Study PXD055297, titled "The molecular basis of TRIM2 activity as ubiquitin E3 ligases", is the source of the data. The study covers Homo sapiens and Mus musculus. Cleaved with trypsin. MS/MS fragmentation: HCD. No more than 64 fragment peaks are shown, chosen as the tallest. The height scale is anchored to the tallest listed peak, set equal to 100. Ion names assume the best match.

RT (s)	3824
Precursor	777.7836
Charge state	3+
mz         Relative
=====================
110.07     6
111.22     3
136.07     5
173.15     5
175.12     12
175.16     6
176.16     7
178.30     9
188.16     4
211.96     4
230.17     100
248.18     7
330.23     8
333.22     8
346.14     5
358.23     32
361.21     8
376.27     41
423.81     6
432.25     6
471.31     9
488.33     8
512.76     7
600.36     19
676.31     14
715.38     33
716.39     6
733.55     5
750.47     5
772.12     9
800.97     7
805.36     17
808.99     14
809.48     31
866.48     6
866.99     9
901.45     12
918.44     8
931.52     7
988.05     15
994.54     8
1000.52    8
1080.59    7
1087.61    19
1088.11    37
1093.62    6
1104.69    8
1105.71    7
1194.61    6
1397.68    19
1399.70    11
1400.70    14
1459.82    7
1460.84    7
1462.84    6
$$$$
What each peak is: 230.17 is cleaved tag | 330.23 is a1+ | 358.23 is b1+ | 376.27 is y1+ | 423.81 is y3++ | 471.31 is b2+ | 488.33 is y4++ | 600.36 is b3+ | 715.38 is b4+ | 772.12 is prec-NH3+++ | 808.99 is y10++ | 866.48 is y11++ | 901.45 is b6+ | 1000.52 is b7+ | 1104.69 is y5+
Best hit: [TMT6plex]-QLEN[Deamidated]GEVNIEELK[TMT6plex]K[TMT6plex] (prob. 99%)
Theoretical neutral mass: 2330.3302 Da; Error: -0.5 ppm; Explained intensity: 45%; Bonds covered: 10 of 13; Protein match: Dual specificity calcium/calmodulin-dependent 3',5'-cyclic nucleotide phosphodiesterase 1B (Pde1b, Q01065); Observed mass: 2330.329 Da